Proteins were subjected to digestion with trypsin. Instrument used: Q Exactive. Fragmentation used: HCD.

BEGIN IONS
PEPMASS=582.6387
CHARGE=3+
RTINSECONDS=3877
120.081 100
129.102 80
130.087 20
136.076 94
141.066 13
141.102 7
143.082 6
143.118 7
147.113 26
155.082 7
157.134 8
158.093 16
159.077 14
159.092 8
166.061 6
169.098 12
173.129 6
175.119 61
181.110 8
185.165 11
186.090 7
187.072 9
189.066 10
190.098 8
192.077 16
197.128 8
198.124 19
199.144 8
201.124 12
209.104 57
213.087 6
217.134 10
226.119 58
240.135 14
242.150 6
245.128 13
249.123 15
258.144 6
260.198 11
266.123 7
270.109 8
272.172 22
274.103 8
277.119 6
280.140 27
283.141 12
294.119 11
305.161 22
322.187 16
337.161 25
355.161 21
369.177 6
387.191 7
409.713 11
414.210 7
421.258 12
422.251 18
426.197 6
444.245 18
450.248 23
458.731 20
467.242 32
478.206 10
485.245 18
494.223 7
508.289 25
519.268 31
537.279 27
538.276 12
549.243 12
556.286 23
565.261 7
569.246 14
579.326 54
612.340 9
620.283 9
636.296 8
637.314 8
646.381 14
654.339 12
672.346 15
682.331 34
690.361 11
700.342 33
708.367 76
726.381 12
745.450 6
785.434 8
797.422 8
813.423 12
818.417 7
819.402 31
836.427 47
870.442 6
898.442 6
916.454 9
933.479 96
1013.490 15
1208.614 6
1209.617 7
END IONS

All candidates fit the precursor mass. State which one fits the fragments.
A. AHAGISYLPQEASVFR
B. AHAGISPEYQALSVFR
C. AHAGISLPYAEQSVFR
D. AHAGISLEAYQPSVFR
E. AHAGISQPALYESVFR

The answer is AHAGISYLPQEASVFR, option A. Matched b and y ions by option: 17 for A, 10 for B, 11 for C, 11 for D and 10 for E.

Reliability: 99%
Peak annotations: imm(F) 120.081; imm(Y) 136.076; internal AS-H2O 141.066; y1-NH3 158.093; internal AS 159.077; internal IS-CO 173.129; y1 175.119; a2 181.110; internal PQ-CO 198.124; internal IS 201.124; b2 209.104; internal PQ 226.119; internal GIS-H2O 240.135; internal AGI 242.150; internal GIS 258.144; internal HAG 266.123; b3 280.140; y2-NH3 305.161; y2 322.187; b4 337.161; internal PQE 355.161; internal EASV 387.191; y7-H2O^2+ 409.713; y3 421.258; a5 422.251; internal PQEA 426.197; b5 450.248; y8-NH3^2+ 458.731; y8^2+ 467.242; y4 508.289; b6-H2O 519.268; b6 537.279; y5 579.326; a7 672.346; b7-H2O 682.331; y6-H2O 690.361; b7 700.342; y6 708.367; a8 785.434; b8 813.423; y7-H2O 818.417; y7-NH3 819.402; y7 836.427; y8-NH3 916.454; y8 933.479; y10 1209.617